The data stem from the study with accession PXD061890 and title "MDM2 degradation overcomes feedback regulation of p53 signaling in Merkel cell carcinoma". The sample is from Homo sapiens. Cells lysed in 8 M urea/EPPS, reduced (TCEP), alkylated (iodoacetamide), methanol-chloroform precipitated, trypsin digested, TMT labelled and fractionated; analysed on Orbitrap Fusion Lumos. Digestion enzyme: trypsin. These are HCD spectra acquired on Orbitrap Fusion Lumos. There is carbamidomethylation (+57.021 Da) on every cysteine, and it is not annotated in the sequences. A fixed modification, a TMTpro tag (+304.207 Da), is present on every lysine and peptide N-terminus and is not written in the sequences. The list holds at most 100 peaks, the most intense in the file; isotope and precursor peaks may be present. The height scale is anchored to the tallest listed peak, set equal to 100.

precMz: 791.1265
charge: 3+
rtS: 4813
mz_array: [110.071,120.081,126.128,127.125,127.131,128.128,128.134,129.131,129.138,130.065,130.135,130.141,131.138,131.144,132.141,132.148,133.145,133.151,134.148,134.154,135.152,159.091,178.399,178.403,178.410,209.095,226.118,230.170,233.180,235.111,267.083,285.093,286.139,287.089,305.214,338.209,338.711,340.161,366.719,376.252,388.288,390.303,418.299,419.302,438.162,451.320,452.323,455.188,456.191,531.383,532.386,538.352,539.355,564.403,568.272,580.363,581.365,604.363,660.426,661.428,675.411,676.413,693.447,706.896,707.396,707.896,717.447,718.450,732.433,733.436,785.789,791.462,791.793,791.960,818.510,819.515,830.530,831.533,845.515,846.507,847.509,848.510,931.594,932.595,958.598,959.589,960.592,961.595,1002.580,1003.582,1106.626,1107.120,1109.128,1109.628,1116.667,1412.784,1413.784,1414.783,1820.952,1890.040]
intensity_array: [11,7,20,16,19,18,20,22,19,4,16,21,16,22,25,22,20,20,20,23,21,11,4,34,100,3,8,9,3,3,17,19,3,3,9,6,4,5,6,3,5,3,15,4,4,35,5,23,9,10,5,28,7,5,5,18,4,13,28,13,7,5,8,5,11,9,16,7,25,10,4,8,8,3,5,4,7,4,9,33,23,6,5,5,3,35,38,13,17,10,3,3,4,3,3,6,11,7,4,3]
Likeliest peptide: LIEWLPQNDLLGHSK
P(correct): 0.99
Modified residues: only the fixed ones
Mass error: +0.8 ppm
Protein's organism: Homo sapiens
Interpreted peaks: 451.320 y1, 538.352 y2, 675.411 y3, 338.209 y3 2+, 732.433 y4, 366.719 y4 2+, 845.515 y5, 958.598 y6, 1412.784 y10, 706.896 y10 2+, 418.299 b1, 531.383 b2, 660.426 b3, 846.507 b4, 959.589 b5, 390.303 a1, 818.510 a4, 931.594 a5, 340.161 int PQN, 455.188 int PQND, 568.272 int PQNDL, 110.071 imm. H, 159.091 imm. W, 305.214 intact tag, 126.128 reporter, 127.125 reporter, 127.131 reporter, 128.128 reporter, 128.134 reporter, 129.131 reporter, 129.138 reporter, 130.135 reporter, 130.141 reporter, 131.138 reporter, 131.144 reporter, 132.141 reporter, 132.148 reporter, 133.145 reporter, 133.151 reporter, 134.148 reporter, 134.154 reporter, 135.152 reporter, 338.711 y3 2+ isotope, 419.302 b1 isotope, 452.323 y1 isotope, 456.191 int PQND isotope, 532.386 b2 isotope, 539.355 y2 isotope, 661.428 b3 isotope, 676.413 y3 isotope, 733.436 y4 isotope, 819.515 a4 isotope, 847.509 b4 isotope, 848.510 b4 2nd isotope, 932.595 a5 isotope, 960.592 b5 isotope, 961.595 b5 2nd isotope